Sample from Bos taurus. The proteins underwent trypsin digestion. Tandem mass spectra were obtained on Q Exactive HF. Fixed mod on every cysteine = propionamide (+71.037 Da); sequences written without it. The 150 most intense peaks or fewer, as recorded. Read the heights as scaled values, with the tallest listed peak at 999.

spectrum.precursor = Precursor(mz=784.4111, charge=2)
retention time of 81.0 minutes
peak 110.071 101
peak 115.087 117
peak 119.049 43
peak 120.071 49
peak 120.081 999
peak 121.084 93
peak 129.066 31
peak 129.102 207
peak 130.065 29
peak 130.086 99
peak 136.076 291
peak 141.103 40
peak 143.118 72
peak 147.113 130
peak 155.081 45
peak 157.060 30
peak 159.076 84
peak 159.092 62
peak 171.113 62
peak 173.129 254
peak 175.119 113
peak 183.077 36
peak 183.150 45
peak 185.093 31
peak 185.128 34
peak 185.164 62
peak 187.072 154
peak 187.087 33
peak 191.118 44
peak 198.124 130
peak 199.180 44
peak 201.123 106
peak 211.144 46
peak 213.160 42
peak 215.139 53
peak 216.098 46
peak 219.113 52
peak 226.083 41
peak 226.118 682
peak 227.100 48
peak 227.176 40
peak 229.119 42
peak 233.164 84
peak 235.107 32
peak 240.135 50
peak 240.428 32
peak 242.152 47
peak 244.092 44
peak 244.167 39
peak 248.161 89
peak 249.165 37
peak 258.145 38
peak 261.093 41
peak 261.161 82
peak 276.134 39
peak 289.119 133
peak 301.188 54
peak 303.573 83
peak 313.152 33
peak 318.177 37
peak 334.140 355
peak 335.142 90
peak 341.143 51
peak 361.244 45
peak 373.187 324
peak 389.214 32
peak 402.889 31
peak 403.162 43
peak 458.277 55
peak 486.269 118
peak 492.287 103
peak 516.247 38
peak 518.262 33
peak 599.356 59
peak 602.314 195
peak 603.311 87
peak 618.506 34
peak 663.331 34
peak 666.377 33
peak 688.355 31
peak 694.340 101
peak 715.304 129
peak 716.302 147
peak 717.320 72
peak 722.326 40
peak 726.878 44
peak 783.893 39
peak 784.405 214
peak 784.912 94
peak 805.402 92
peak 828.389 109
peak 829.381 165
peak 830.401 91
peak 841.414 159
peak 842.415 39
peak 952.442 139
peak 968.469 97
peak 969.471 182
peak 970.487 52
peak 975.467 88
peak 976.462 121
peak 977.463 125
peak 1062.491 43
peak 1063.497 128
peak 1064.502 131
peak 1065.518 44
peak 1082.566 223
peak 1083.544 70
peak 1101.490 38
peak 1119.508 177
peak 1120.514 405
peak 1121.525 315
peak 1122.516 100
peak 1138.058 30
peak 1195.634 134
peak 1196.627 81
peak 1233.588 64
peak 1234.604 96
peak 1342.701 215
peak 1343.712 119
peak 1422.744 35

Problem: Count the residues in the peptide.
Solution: Residue count: 13.

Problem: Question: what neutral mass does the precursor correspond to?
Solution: 1566.808 Da [(m/z − 1.00728) × 2].

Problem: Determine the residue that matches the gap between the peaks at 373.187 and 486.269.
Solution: A residue mass of 113.084, that of leucine or isoleucine (L/I), matches the observed gap of 113.082.

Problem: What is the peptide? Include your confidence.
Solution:
1. PQFLLQFSDMLTK	99%

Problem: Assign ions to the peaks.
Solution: y(1) +K = 147.11 | y(2) +T = 248.16 | y(3) +L = 361.24 | y(4) +M = 492.29 | y(6) +SD = 694.34 | y(7) +F = 841.41 | y(8) +Q = 969.47 | y(9) +L = 1082.57 | y(10) +L = 1195.63 | y(11) +F = 1342.70 | b(2) +PQ = 226.12 | b(3) +F = 373.19 | b(4) +L = 486.27 | b(5) +L = 599.36 | y(1)-H2O = 129.10 | y(1)-NH3 = 130.09 | y(8)-NH3 = 952.44 | y(12)-H2O++ = 726.88 | a(2) = 198.12 | a(4) = 458.28 | imm. F = 120.08 | imm. F M+1 = 121.08 | y(2) M+1 = 249.17 | y(7) M+1 = 842.42 | y(11) M+1 = 1343.71